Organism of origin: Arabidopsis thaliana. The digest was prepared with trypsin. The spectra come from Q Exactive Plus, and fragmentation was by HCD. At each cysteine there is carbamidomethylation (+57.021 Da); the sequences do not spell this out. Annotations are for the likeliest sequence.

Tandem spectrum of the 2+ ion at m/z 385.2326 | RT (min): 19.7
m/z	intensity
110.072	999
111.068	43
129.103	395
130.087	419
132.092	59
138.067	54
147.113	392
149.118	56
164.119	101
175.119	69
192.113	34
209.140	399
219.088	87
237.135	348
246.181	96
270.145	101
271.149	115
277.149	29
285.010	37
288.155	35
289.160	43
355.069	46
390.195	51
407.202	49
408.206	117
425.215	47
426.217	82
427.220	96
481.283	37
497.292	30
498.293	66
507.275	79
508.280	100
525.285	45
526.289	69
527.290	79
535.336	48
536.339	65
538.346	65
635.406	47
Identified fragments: 110.072 -> Imm-H; 130.087 -> y1-NH3; 209.140 -> a2; 129.103 -> y1-H2O; 147.113 -> y1; 237.135 -> b2; 270.145 -> int. VST-H2O; 246.181 -> y2; 407.202 -> b4-H2O; 425.215 -> b4; 288.155 -> int. VST
Call: HVSTVVK
ID confidence: 95%
Other contenders: nothing close
PTMs: none
Elemental formula: C34H60N10O10
Precursor error: +1.6 ppm
Backbone bonds with an ion: 4 of 6
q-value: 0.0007
Specificity: one end was not made by the enzyme
Residues whose order the peaks leave open: H1-V2, S3-T4